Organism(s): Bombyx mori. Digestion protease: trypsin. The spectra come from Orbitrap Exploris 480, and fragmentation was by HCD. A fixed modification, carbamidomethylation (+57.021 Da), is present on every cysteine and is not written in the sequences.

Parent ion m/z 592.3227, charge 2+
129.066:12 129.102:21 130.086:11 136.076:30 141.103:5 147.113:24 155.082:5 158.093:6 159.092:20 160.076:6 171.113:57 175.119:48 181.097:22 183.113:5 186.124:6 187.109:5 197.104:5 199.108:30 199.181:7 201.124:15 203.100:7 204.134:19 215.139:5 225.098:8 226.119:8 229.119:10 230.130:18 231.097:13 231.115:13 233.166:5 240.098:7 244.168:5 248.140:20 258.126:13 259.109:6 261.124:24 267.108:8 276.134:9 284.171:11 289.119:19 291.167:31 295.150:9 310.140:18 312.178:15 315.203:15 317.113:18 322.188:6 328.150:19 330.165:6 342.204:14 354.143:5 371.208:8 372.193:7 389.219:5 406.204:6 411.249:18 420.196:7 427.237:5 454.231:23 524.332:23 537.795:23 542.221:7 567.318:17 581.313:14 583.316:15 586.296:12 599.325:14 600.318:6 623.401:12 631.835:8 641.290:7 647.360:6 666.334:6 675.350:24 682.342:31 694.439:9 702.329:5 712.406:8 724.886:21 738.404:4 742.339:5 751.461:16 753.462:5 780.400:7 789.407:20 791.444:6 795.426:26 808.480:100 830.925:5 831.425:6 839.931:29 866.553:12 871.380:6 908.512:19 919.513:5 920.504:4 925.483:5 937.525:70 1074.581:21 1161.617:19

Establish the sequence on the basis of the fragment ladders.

Since the precursor at m/z 592.3227 has charge 2+, its neutral mass is 1182.631 Da.

y series (read from the C-terminus; start 19.018, water plus a proton):
y1 147.113: +128.095 = K
y2 204.134: +57.021 = G
y3 291.167: +87.033 = S
y4 454.231: +163.064 = Y
y5 567.318: +113.087 = L/I
y6 682.342: +115.024 = D
y7 795.426: +113.084 = L/I
y8 908.512: +113.086 = L/I
Going from the last y ion to the whole peptide (MH+): 275.13 = possibly F + Q, or K + M(+15.99)

The b-ion series, read from the N-terminus, with a start of 1.007 (one proton):
b2 276.134: +275.127 = possibly F + Q, or K + M(+15.99)
b3 389.219: +113.085 = L/I

Reading, N- to C-terminus: [gap 275.127]LLDLYSGK (unresolved stretches are given as masses). Any L could be I.

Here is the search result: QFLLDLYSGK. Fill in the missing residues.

275.127 = QF (calculated 275.127)
The peptide's calculated mass is 1182.628 Da.

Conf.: high
Fragment matches: 291.167: y3; 682.342: y6; 136.076: imm(Y); 795.426: y7; 147.113: y1; 454.231: y4; 129.102: y1-H2O; 248.140: a2; 204.134: y2; 908.512: y8; 567.318: y5; 583.316: precursor-H2O^2; 599.325: b5-H2O; 342.204: int(LLD); 258.126: b2-H2O; 130.086: y1-NH3; 276.134: b2; 712.406: b6-H2O; 371.208: b3-H2O; 372.193: b3-NH3; 186.124: y2-H2O; 259.109: b2-NH3; 389.219: b3; 187.109: y2-NH3